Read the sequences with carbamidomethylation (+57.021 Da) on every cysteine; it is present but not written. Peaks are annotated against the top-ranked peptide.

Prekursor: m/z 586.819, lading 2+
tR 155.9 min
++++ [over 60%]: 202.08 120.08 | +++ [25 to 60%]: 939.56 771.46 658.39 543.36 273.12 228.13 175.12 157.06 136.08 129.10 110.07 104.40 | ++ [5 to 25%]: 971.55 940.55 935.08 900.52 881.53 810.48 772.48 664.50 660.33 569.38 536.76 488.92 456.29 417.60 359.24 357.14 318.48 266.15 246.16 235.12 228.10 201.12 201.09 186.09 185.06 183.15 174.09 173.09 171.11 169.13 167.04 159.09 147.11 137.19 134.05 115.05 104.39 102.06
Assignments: y1+ = 175.12 | y2+ = 246.16 | y3+ = 359.24 | y5+ = 543.36 | y6+ = 658.39 | y7+ = 771.46 | y8+ = 900.52 | y9+ = 971.55 | b2+ = 202.08 | b3+ = 273.12 | b2-NH3+ = 185.06 | a2+ = 174.09 | immonium E = 102.06
Suggested sequence: SNAELDALLAR [confident]
Modified residues: none
Formula: C49H85N15O18
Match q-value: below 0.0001

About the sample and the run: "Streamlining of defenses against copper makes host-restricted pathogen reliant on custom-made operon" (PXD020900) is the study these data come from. organism=Bordetella bronchiseptica. Digestion was done with trypsin. Instrument of acquisition: Q Exactive.